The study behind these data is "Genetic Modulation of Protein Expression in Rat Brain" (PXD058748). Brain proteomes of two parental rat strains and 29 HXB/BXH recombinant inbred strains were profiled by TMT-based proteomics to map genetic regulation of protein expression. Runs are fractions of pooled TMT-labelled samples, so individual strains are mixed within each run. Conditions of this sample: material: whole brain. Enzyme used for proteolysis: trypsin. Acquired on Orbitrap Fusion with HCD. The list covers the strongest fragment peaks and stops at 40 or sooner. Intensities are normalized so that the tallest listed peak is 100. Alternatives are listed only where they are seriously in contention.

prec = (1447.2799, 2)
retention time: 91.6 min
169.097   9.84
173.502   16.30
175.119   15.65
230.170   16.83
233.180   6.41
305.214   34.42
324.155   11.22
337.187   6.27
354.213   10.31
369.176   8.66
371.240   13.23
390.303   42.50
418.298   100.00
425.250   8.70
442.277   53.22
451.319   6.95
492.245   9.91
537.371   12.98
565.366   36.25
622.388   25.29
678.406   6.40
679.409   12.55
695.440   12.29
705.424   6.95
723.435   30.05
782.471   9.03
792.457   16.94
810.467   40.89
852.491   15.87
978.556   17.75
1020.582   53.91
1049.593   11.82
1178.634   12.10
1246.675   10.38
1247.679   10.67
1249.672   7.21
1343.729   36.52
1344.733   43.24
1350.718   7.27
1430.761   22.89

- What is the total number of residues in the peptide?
  26 amino acid residues.

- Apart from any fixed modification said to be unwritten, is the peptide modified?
  Yes. Modification entry: a TMTpro tag on the N-terminus.

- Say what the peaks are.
  175.119 = y1 | 371.240 = y3 | 442.277 = y4 | 852.491 = y8 | 1020.582 = y10 | 1246.675 = y12 | 1343.729 = y13 | 1430.761 = y14 | 418.298 = b1 | 565.366 = b2 | 622.388 = b3 | 723.435 = b4 | 810.467 = b5 | 978.556 = b7 | 1049.593 = b8 | 1178.634 = b9 | 1249.672 = b10 | 1350.718 = b11 | 354.213 = y3-NH3 | 425.250 = y4-NH3 | 705.424 = b4-H2O | 792.457 = b5-H2O | 390.303 = a1 | 537.371 = a2 | 695.440 = a4 | 782.471 = a5 | 169.097 = internal PA | 324.155 = internal PPE | 337.187 = internal PAPA | 369.176 = internal PAAE | 492.245 = internal PPEPA | 305.214 = intact tag | 1247.679 = y12 13C | 1344.733 = y13 13C

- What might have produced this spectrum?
  (tmtpro)-LFGTSPAAEATISPPEPAPALEAPVR (prob. 99%)

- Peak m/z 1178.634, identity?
  The identity of the m/z 1178.634 peak is b9: the first 9 residues (LFGTSPAAE), charge 1+.

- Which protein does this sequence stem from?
  Rab-like protein 6 (Rabl6, A6JT87), residues 365 to 390.

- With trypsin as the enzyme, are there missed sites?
  None.

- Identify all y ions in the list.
  y1, y3, y4, y8, y10, y12, y13 and y14.